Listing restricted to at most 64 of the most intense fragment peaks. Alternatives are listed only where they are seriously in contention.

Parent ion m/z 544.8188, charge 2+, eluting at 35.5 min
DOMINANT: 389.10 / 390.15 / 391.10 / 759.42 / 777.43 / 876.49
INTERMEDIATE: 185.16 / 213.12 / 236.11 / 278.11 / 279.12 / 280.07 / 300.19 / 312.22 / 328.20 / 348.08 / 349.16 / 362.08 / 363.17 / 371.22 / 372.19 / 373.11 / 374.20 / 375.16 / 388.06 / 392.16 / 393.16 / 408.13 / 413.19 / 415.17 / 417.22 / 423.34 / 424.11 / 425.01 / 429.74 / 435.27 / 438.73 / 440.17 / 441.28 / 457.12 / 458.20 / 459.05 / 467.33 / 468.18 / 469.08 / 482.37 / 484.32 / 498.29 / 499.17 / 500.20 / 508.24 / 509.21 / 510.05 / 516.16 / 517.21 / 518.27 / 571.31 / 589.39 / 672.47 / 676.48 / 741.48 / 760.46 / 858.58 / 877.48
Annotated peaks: 417.22 = y3 +LER | 518.27 = y4 +T | 589.39 = y5 +A | 676.48 = y6 +S | 777.43 = y7 +T | 389.10 = y7²⁺ | 876.49 = y8 +V | 438.73 = y8²⁺ | 213.12 = b2 +VI | 312.22 = b3 +V | 413.19 = b4 +T | 571.31 = b6 +SA | 672.47 = b7 +T | 185.16 = a2 | 877.48 = y8 iso1
Matches:
1) VIVTSATLER: 0.99
PTMs: none; Monoisotopic mass: 1087.6237 Da; Precursor error: -0.6 ppm; Explained intensity: 27%; Bonds covered: 6 of 9; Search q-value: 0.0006; From protein: RNA helicase (TCDM_04813, V5BPV3)

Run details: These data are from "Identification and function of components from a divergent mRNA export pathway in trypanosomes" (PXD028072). The analysed material came from Trypanosoma cruzi Dm28c. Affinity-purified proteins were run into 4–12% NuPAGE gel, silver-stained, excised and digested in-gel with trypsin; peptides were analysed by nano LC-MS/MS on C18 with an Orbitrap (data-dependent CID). Experimental condition: strain: Dm28c; treatment: pull-down bait TceIF4AIII. The proteins underwent trypsin digestion. The experiment used LTQ Orbitrap XL ETD as its mass spectrometer. Fragment masses are of low resolution, good to about 0.5 m/z.